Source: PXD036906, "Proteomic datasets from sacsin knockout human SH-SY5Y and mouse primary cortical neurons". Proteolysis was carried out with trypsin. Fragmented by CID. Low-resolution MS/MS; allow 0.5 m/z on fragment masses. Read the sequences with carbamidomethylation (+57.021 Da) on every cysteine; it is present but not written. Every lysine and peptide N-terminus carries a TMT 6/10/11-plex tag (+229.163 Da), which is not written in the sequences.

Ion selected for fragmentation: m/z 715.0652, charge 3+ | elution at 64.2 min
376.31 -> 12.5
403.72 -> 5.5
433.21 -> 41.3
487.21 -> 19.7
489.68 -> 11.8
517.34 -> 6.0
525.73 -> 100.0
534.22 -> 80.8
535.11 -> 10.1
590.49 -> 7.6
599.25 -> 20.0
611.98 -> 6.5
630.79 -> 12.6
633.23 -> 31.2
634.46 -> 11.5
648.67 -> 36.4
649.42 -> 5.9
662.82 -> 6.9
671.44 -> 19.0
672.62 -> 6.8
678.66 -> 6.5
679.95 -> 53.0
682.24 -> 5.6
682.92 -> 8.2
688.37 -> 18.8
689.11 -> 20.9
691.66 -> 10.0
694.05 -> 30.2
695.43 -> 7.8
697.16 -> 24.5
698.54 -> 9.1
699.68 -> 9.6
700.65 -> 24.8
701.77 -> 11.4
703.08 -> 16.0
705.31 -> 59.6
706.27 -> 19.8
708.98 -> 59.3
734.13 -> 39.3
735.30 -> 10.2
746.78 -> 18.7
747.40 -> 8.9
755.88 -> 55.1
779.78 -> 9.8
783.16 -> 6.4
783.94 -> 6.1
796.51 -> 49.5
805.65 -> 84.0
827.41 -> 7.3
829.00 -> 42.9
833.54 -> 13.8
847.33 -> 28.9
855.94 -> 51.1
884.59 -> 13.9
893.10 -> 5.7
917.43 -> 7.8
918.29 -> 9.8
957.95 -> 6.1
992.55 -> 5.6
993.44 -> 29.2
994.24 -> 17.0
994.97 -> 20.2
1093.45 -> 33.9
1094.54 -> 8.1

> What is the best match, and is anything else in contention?
QEYREDFVLTVTGK
Estimated confidence: 0.99

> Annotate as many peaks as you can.
y1 at 376.31 | b4^2 at 403.72 | y2 at 433.21 | b2 at 487.21 | b6^2 at 525.73 | y3 at 534.22 | y3 M+1 at 535.11 | b7^2 at 599.25 | y4 at 633.23 | b8^2 at 648.67 | b9^2 at 705.31 | precursor-H2O^3 at 708.98 | y5 at 734.13 | y5 M+1 at 735.30 | b10^2 at 755.88 | b11^2 at 805.65 | y12^2 at 829.00 | y6 at 847.33 | b12^2 at 855.94 | b13^2 or y13-H2O^2 at 884.59 | b5-H2O at 917.43 | b5-NH3 at 918.29 | y8 at 1093.45 | y8 M+1 at 1094.54

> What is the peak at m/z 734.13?
The peak at m/z 734.13 is assigned to y5, which represents the last 5 residues (TVTGK), charge 1+.

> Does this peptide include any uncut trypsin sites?
missed=1; after R4.

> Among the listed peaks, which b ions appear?
b2, b4, b6, b7, b8, b9, b10, b11 and b12.